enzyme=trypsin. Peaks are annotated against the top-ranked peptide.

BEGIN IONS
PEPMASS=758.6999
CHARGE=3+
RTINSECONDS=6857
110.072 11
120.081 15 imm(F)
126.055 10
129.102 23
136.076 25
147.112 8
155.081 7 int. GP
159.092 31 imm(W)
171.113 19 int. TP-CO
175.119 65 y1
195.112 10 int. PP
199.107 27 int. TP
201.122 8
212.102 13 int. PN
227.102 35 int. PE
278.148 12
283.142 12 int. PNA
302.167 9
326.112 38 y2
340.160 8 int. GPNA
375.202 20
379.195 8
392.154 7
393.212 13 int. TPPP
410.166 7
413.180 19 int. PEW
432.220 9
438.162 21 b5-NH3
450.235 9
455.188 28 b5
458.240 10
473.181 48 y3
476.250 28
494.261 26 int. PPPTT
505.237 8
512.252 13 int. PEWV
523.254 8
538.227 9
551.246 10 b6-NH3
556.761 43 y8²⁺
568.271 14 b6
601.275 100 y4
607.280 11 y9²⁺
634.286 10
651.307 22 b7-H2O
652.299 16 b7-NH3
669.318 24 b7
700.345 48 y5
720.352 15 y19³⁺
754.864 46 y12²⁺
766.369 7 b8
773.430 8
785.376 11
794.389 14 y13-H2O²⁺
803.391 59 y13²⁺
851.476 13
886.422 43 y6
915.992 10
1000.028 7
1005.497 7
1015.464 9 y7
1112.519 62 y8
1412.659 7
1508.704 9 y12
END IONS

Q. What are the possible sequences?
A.
- DGPNALTPPPTTPEWVKFC[+47.9847]R: very likely